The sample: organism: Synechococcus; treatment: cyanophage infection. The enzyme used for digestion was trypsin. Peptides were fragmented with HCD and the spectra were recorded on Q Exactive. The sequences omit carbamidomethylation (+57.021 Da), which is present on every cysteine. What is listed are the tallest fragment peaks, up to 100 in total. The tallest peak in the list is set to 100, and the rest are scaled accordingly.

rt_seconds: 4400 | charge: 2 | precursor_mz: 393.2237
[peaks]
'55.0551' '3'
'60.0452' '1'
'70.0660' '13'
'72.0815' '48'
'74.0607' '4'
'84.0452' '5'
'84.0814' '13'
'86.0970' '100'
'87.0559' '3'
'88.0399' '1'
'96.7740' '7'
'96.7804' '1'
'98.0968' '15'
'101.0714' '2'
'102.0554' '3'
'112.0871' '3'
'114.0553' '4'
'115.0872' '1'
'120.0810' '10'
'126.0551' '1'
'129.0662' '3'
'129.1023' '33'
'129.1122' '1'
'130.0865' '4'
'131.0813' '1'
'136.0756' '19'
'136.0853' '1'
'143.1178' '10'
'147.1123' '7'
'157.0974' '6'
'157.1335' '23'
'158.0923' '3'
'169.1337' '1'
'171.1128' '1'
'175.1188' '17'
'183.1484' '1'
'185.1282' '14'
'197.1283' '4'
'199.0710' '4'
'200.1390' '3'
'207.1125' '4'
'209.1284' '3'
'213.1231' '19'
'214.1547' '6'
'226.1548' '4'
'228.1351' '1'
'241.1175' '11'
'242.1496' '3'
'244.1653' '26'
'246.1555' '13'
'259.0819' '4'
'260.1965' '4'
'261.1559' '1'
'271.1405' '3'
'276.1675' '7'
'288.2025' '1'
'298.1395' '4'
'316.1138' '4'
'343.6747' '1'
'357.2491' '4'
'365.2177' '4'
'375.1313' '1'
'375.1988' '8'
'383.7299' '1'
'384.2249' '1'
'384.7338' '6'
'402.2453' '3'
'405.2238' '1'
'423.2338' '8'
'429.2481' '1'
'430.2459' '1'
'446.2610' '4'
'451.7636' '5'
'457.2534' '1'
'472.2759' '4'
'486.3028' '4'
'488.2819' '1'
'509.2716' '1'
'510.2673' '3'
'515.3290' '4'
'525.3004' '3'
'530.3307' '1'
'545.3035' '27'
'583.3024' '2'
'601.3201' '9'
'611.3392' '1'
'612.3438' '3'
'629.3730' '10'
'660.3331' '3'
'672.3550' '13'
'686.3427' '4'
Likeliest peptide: LAEDLPK
Est. probability: 99%
Elemental formula: C35H60N8O12; Calculated mass: 784.4331 Da; Error: -0.3 ppm; Cleavages seen: 6 of 6; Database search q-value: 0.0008; Neutral mass: 784.433 Da; Residues whose order the peaks leave open: none
Peak annotations: imm. P at 70.0660, imm. E-H2O at 84.0452, imm. K-NH3 at 84.0814, imm. L/I at 86.0970, imm. D at 88.0399, imm. E at 102.0554, y1-H2O at 129.1023, y1-NH3 at 130.0865, y1 at 147.1123, a2 at 157.1335, b2 at 185.1282, y2-H2O at 226.1548, y2 at 244.1653, internal-AED at 316.1138, y3 at 357.2491, y4 at 472.2759, y5-H2O at 583.3024, y5 at 601.3201, y6 at 672.3550
Looks chimeric with: GVNLQVR, charge 2, m/z 393.23; its peaks: b2 at 157.0974, y1 at 175.1188, b3 at 271.1405, b4 at 384.2249, y3 at 402.2453, y4 at 515.3290, y5 at 629.3730